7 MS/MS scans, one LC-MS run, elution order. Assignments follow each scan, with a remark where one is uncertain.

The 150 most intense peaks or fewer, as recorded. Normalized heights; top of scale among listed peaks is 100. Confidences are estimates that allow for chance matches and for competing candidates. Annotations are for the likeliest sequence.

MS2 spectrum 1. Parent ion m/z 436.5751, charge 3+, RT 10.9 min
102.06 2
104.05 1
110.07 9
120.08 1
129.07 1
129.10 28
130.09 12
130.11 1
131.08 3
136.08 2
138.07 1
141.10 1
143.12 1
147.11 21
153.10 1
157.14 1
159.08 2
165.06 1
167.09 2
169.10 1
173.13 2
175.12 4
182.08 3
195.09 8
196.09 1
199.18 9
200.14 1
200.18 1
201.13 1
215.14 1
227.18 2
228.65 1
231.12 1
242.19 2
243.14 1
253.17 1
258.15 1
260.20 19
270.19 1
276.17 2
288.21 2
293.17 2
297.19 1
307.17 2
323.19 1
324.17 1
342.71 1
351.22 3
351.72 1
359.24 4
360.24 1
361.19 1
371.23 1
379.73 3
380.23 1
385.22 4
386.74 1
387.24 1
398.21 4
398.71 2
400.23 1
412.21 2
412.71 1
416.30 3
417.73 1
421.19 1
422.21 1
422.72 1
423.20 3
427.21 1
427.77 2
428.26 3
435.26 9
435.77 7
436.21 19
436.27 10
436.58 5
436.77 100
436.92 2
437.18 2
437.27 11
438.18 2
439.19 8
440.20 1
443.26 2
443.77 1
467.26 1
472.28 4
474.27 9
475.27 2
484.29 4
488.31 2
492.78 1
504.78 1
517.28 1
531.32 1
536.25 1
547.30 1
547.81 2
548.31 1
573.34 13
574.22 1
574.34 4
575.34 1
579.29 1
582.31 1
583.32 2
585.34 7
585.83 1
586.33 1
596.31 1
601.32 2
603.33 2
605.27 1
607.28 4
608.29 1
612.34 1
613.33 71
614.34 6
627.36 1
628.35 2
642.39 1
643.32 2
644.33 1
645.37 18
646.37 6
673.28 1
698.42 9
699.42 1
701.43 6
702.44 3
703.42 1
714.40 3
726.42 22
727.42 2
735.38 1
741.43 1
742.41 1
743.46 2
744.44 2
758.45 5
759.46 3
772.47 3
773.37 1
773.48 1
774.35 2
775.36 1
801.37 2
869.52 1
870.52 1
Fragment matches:
y1 +R	175.12
y2 +I	288.21
y3 +A	359.24
y4 +D	474.27
y5 +V	573.34
y6 +K	701.43
y6^2	351.22
y7 +A	772.47
y7^2	386.74
y8^2 +P[+15.9949]	443.26
y11^2 +GID	585.83
b2 +HG	195.09
b4 +ID	423.20
b5 +P[+15.9949]	536.25
b6 +A	607.28
b7 +K	735.38
b8^2 +V	417.73
y2-H2O	270.19
y6-NH3^2	342.71
a2	167.09
a6	579.29
immonium H	110.07
b2 13C	196.09
y6^2 13C	351.72
y3 13C	360.24
y7^2 13C	387.24
y8^2 13C	443.77
y4 13C	475.27
y5 13C	574.34
y11^2 13C	586.33
b6 13C	608.29
y6 13C	702.44
y7 13C	773.48
Best hit: HGIDP[+15.9949]AKVDAIR (confidence 0.75); or another sequence or form (confidence 0.25)

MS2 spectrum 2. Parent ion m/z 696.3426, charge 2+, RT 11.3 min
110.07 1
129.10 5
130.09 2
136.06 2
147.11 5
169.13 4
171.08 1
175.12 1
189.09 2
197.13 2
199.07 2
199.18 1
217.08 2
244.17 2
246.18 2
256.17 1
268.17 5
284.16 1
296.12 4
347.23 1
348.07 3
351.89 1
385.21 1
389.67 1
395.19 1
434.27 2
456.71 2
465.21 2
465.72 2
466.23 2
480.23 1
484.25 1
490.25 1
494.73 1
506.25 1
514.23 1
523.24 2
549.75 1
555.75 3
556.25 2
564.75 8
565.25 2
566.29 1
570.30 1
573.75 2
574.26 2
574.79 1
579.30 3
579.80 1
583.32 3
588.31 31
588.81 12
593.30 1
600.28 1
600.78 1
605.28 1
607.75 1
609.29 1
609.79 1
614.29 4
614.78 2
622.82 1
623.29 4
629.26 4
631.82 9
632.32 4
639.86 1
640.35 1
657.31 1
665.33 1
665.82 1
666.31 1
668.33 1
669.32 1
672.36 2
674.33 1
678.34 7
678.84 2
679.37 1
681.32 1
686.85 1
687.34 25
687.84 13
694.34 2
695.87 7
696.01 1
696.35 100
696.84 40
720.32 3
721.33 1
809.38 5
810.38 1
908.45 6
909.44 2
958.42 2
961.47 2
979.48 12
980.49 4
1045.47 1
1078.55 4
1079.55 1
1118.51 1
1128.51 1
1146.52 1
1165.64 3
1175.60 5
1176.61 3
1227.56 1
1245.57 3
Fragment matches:
y1 +K	147.11
y2 +V	246.18
y3 +T	347.23
y4 +S	434.27
y6 +TH	672.36
y7 +D[+21.9819]	809.38
y8 +V	908.45
y9 +A	979.48
y9^2	490.25
y10 +V	1078.55
y11 +P	1175.60
y11^2	588.31
y12^2 +S	631.82
b2 +ES	217.08
b5 +PVA	484.25
b6 +V	583.32
b7 +D[+21.9819]	720.32
b9 +TH	958.42
b10 +S	1045.47
b11 +T	1146.52
b11^2	573.75
b12 +V	1245.57
b12^2	623.29
y1-H2O	129.10
y1-NH3	130.09
y9-H2O	961.47
y11-H2O^2	579.30
y12-H2O^2	622.82
b2-H2O	199.07
b3-H2O	296.12
b4-H2O	395.19
b5-H2O	466.23
b10-H2O^2	514.23
b11-H2O	1128.51
b11-H2O^2	564.75
b12-H2O	1227.56
b12-H2O^2	614.29
a2	189.09
a11	1118.51
parent-H2O^2	687.34
PV-CO internal	169.13
PV internal	197.13
PVA internal	268.17
SPV internal	284.16
immonium H	110.07
b11-H2O^2 13C	565.25
b11^2 13C	574.26
y11-H2O^2 13C	579.80
y11^2 13C	588.81
y12^2 13C	632.32
parent-H2O^2 13C	687.84
y7 13C	810.38
y9 13C	980.49
y10 13C	1079.55
y11 13C	1176.61
Best hit: ESPVAVDTHSTVK, carrying a sodium ion in place of a proton (+21.982 Da) at an undetermined site (confidence 0.90)

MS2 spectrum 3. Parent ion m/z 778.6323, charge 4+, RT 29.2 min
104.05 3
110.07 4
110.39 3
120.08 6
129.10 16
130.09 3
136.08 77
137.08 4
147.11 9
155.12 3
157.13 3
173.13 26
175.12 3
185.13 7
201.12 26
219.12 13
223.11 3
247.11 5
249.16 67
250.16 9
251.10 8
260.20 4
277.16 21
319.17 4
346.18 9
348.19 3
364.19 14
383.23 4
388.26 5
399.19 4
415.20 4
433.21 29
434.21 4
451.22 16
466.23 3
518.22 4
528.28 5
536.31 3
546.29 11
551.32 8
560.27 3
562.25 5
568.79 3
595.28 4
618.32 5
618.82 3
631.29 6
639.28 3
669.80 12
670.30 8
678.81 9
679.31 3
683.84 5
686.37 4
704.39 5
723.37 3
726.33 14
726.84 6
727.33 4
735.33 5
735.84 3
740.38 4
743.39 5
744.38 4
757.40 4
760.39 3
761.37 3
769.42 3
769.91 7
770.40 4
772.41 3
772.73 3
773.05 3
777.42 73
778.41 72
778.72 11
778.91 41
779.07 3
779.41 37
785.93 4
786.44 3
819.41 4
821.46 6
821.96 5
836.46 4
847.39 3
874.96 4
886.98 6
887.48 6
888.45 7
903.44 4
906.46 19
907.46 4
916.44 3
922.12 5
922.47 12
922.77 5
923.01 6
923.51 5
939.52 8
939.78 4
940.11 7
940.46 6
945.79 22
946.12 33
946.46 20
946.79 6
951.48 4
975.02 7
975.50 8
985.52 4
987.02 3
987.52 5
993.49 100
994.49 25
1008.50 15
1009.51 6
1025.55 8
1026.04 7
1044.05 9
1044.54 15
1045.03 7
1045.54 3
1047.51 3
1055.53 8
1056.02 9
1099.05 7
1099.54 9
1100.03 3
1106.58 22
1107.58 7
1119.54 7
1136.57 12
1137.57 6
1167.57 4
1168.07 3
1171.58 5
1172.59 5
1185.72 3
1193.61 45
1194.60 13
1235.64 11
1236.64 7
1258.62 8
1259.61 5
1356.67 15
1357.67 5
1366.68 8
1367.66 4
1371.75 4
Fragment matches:
y1 +K	147.11
y4 +MST	466.23
y5 +E	595.28
y6 +K	723.37
y7 +L	836.46
y8 +D	951.48
y9 +G	1008.50
y10 +Q	1136.57
y10^2	568.79
y11 +V	1235.64
y11^2	618.32
y12 +M	1366.68
y12^2	683.84
y13^2 +L	740.38
y15^2 +GT	819.41
y20^2	1055.53
y22^2 +HS	1167.57
y28^3	945.79
b2 +YI	277.16
b3 +A	348.19
y1-H2O	129.10
y1-NH3	130.09
y10-NH3	1119.54
a2	249.16
immonium M	104.05
immonium H	110.07
immonium F	120.08
immonium Y	136.08
immonium Y 13C	137.08
a2 13C	250.16
y11^2 13C	618.82
y28^3 13C	946.12
y28^3 13C2	946.46
y28^3 13C3	946.79
y9 13C	1009.51
y10 13C	1137.57
y22^2 13C	1168.07
y11 13C	1236.64
Best hit: YIAGSGTQHSPNGGFGTLMVQGDLKEMSTK (confidence 0.99)

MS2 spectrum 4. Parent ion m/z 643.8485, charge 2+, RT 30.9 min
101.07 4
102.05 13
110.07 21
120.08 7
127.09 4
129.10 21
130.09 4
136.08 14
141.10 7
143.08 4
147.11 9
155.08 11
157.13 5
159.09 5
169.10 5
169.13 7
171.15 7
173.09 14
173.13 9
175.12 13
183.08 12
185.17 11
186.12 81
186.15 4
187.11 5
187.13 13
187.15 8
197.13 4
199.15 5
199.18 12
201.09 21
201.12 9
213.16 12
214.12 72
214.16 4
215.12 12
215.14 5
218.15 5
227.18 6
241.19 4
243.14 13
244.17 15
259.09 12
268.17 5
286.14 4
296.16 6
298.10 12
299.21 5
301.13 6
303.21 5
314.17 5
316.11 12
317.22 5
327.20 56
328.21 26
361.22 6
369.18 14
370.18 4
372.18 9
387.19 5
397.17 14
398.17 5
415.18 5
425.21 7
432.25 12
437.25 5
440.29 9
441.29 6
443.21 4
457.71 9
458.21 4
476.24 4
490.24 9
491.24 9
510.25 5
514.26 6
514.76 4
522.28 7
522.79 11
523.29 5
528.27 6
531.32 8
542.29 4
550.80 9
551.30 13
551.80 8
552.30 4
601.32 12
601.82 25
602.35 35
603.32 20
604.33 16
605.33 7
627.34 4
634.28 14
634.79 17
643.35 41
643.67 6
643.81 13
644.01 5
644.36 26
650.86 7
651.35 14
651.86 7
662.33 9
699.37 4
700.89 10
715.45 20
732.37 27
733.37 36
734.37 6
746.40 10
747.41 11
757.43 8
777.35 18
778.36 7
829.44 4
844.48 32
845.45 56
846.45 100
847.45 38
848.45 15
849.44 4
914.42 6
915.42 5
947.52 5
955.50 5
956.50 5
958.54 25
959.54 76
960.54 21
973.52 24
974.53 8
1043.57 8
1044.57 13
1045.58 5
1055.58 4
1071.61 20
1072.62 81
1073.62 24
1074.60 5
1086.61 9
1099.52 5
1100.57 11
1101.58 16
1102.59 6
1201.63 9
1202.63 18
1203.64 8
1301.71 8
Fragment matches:
y1 +K	147.11
y2 +A	218.15
y3 +V	317.22
y4 +D	432.25
y5 +V	531.32
y6 +A	602.35
y7 +I	715.45
y8 +E	844.48
y9 +E	973.52
y10 +L	1086.61
b2 +EA	201.09
b3 +L	314.17
b4 +E	443.21
y1-H2O	129.10
y1-NH3	130.09
y2-NH3	201.12
y3-H2O	299.21
y9-H2O	955.50
b2-H2O	183.08
b3-H2O	296.16
b4-H2O	425.21
a1	102.05
a2	173.09
y9 13C	974.53
Best hit: EALEEIAVDVAK (confidence 0.99)

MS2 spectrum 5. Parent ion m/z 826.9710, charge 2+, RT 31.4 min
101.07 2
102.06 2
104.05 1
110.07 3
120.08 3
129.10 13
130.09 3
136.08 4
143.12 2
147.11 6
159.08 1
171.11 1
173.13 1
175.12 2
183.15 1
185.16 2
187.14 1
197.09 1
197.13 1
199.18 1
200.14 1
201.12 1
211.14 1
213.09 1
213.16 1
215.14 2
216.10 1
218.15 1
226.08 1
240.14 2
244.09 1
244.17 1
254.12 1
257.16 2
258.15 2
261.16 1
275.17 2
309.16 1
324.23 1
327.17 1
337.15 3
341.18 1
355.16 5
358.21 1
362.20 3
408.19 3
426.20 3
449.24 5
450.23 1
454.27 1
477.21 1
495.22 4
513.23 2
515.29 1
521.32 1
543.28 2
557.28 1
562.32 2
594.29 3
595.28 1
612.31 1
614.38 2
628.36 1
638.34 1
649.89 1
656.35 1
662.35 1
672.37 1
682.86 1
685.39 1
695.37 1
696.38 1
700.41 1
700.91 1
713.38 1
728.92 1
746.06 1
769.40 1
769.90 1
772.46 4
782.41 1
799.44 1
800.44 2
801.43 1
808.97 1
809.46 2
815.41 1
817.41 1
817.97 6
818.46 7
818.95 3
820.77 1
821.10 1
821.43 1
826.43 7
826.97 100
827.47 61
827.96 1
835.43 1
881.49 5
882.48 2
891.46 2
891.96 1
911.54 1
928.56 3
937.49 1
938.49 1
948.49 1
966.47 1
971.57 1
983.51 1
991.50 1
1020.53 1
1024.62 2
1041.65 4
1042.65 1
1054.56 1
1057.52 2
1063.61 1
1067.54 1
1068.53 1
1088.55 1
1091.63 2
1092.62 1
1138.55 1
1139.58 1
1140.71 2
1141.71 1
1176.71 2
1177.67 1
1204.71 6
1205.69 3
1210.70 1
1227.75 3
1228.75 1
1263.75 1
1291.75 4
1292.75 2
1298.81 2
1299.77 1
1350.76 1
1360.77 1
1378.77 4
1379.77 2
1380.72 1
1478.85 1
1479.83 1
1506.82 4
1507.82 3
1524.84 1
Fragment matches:
y1 +K	147.11
y2 +Q	275.17
y3 +S	362.20
y4 +S	449.24
y5 +L	562.32
y7 +PL	772.46
y8 +R	928.56
y9 +I	1041.65
y9^2	521.32
y10 +V	1140.71
y11 +S	1227.75
y11^2	614.38
y12^2 +A	649.89
y13^2 +T	700.41
y14^2 +G	728.92
b2 +VN[-17.0265]	197.09
b3 +G	254.12
b4 +T	355.16
b5 +A	426.20
b6 +S	513.23
b7 +V	612.31
b9 +IR	881.49
b11 +PL	1091.63
b12 +L	1204.71
b13 +S	1291.75
b14 +S	1378.77
b15 +Q	1506.82
y1-H2O	129.10
y1-NH3	130.09
y2-H2O	257.16
y2-NH3	258.15
y8-NH3	911.54
y9-NH3	1024.62
b4-H2O	337.15
b5-H2O	408.19
b6-H2O	495.22
b7-H2O	594.29
b14-H2O	1360.77
a4	327.17
a12	1176.71
a15	1478.85
parent-H2O^2	817.97
parent-NH3^2	818.46
parent^2	826.97
GT internal	159.08
LS-CO internal	173.13
PL-CO internal	183.15
VI-CO internal	185.16
LS internal	201.12
PL internal	211.14
VI internal	213.16
SQ internal	216.10
immonium Q	101.07
y13^2 13C	700.91
parent^2 13C	827.47
y9 13C	1042.65
b11 13C	1092.62
y10 13C	1141.71
y11 13C	1228.75
b13 13C	1292.75
b14 13C	1379.77
b15 13C	1507.82
Best hit: VN[-17.0265]GTASVIRPLLSSQK (confidence 0.75); or another sequence or form (confidence 0.25)

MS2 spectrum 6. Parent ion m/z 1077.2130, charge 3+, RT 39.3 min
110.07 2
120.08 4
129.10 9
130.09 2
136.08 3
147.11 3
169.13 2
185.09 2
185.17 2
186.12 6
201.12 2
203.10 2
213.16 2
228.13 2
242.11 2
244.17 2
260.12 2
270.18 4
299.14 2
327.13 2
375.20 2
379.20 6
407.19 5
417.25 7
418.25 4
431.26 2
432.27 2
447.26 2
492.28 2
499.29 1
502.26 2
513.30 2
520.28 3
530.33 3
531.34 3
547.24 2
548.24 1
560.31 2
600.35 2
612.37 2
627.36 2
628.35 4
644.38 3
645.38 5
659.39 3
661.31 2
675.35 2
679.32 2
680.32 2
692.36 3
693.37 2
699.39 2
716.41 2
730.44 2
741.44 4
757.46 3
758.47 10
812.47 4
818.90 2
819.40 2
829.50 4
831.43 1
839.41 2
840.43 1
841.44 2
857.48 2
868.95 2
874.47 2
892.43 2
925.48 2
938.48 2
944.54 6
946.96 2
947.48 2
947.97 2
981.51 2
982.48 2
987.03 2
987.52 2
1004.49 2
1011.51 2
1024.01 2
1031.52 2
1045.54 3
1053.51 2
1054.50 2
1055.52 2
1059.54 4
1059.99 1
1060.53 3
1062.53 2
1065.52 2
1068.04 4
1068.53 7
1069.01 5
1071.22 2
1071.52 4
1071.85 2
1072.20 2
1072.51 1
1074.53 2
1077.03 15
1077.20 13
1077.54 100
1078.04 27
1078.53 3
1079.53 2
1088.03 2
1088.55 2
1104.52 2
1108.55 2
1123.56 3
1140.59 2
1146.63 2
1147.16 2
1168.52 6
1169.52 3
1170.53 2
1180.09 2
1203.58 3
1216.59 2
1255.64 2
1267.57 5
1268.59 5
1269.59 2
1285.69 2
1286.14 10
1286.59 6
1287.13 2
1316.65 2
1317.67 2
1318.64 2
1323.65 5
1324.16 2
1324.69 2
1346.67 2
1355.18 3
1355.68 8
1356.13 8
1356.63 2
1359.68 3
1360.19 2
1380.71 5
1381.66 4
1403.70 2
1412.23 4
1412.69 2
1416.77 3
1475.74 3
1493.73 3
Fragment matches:
y1 +K	147.11
y4 +NSV	447.26
y7 +TSG	692.36
y11	1168.52
y12 +V	1267.57
y26^2	1355.18
b2 +TT	203.10
b3 +G	260.12
b4 +F	407.19
b5 +I	520.28
b8 +GQN	819.40
b16^2	818.90
b19^2 +VII	981.51
y1-H2O	129.10
y1-NH3	130.09
y9-CH4SO	874.47
y11-CH4SO	1104.52
y12-CH4SO	1203.58
y14-H2O	1475.74
y18-NH3^2	938.48
y25-H2O^2	1317.67
y26-NH3^2	1346.67
b2-H2O	185.09
b3-H2O	242.11
b5-H2O	502.26
b13-H2O	1318.64
a4	379.20
a5	492.28
immonium F	120.08
y7 13C	693.37
y11 13C	1169.52
y11 13C2	1170.53
y26^2 13C	1355.68
Best hit: TTGFIGQNMSSIVGKDVIIVDDVM[+15.9949]TSGNSVK selected as M+1 (confidence 0.70); or TTGFIGQN[+0.9840]MSSIVGKDVIIVDDVM[+15.9949]TSGNSVK (confidence 0.10); or another sequence or form (confidence 0.20)
Deamidation and a 13C precursor both add about 1 Da.

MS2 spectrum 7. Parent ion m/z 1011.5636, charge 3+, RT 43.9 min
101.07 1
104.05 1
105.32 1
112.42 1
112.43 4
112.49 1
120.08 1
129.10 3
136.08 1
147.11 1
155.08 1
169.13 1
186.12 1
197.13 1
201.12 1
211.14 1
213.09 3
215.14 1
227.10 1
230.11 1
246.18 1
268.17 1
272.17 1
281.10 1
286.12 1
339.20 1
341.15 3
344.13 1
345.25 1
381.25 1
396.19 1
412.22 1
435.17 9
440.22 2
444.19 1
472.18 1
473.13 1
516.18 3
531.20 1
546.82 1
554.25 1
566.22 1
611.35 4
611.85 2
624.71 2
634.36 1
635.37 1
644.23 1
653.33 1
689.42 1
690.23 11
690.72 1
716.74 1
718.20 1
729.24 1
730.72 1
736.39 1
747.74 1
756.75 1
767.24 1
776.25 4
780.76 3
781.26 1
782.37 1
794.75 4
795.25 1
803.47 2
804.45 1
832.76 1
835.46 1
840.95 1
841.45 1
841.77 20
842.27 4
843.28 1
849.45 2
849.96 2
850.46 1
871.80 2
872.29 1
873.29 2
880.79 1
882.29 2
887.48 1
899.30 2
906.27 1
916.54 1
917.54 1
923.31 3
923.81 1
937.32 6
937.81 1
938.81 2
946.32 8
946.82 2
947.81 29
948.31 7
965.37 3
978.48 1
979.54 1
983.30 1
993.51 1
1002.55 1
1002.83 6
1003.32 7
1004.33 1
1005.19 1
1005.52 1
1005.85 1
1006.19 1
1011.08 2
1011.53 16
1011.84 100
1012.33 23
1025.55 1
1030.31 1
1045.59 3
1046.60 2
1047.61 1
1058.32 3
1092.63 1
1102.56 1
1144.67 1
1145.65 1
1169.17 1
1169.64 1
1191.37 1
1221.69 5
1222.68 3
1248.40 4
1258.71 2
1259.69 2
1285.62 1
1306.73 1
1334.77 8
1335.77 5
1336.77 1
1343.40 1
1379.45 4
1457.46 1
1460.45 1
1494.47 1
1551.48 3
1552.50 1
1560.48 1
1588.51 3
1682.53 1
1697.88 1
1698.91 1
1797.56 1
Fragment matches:
y1 +K	147.11
y2 +V	246.18
y3 +V	345.25
y7	689.42
y8 +N	803.47
y9 +I	916.54
y10 +E	1045.59
y11 +V	1144.67
y12 +N	1258.71
y16	1697.88
y16^2	849.45
b2 +PV	197.13
b3 +A	268.17
b4 +A	339.20
b9	979.54
b10 +I	1092.63
b10^2	546.82
b11 +E	1221.69
b11^2	611.35
b12 +I	1334.77
b16^2	887.48
y1-H2O	129.10
y16-NH3^2	840.95
a2	169.13
b11^2 13C	611.85
y16-NH3^2 13C	841.45
y9 13C	917.54
y10 13C	1046.60
y10 13C2	1047.61
b11 13C	1222.68
b12 13C	1335.77
b12 13C2	1336.77
Best hit: PVAALIREEIEIPENVNVEINGSTVVVK selected as M+1 (confidence 0.35); or PVAALIREEIEIPEN[+0.9840]VNVEINGSTVVVK (confidence 0.25); or PVAALIREEIEIPENVN[+0.9840]VEINGSTVVVK (confidence 0.25); or another sequence or form (confidence 0.15)

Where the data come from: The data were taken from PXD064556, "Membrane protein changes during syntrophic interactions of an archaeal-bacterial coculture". The study covers Nitratidesulfovibrio vulgaris str. Hildenborough and Methanococcus maripaludis S2. The sample: treatment: monoculture; material: whole cells; medium: CCMA medium, anaerobic, 37 °C; time: stationary phase. Proteins were cut into peptides with trypsin. Acquired on Orbitrap Exploris 480 with HCD.